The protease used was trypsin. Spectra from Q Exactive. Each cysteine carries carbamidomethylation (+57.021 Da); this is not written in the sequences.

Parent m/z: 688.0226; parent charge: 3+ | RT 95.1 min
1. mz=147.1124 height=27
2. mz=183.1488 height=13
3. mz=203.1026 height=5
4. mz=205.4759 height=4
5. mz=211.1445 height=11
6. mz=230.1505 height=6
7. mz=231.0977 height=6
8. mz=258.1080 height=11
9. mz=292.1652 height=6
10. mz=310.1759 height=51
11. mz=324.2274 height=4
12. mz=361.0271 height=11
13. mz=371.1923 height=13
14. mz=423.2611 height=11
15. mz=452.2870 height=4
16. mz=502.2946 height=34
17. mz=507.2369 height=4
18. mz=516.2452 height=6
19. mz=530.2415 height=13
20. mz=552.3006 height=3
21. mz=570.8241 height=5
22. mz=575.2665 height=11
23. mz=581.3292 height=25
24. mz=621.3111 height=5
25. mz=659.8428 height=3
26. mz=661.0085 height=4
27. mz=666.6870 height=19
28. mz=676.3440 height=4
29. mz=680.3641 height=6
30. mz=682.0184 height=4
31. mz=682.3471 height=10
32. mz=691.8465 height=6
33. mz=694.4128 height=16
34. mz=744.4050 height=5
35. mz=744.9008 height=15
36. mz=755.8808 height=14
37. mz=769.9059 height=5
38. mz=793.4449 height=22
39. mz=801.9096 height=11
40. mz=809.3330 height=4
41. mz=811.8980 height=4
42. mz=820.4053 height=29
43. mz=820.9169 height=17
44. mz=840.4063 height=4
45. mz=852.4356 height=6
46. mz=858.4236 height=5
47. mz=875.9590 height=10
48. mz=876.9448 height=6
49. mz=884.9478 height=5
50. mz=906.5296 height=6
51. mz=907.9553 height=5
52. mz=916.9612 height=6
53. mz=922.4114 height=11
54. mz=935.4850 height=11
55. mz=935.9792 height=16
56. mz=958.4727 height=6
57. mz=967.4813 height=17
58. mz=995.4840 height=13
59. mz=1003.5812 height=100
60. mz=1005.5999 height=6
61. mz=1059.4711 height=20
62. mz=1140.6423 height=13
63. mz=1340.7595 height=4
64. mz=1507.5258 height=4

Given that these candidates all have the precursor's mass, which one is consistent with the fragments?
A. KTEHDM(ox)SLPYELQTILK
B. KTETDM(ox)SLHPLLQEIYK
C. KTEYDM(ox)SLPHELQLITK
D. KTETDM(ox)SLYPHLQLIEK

The answer is B.

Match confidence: very high, 99%
Assignments: y1 147.1124, int(PL-CO) 183.1488, int(TE-CO) 203.1026, int(PL) 211.1445, b2 230.1505, int(TE) 231.0977, int(QE) 258.1080, y2-H2O 292.1652, y2 310.1759, int(PLL) 324.2274, int(LQE) 371.1923, y3 423.2611, int(PLLQ) 452.2870, y8++ 502.2946, b9++ 530.2415, y4 552.3006, y9++ 570.8241, b5 575.2665, int(PLLQE) 581.3292, p-CH4SO+++ 666.6870, y5 680.3641, p-H2O+++ 682.0184, p-NH3+++ 682.3471, b12++ 691.8465, int(PLLQEI) 694.4128, y12++ 744.4050, b13++ 755.8808, y6 793.4449, y13++ 801.9096, b7 809.3330, b14-NH3++ 811.8980, b14++ 820.4053, y14++ 852.4356, b8-CH4SO 858.4236, b15++ 876.9448, y7 906.5296, y15-H2O++ 907.9553, y15++ 916.9612, b8 922.4114, y16-CH4SO++ 935.4850, y16-CH4SO++ isotope 935.9792, b16++ 958.4727, y16++ 967.4813, b9-CH4SO 995.4840, y8 1003.5812, b9 1059.4711, y9 1140.6423, y11 1340.7595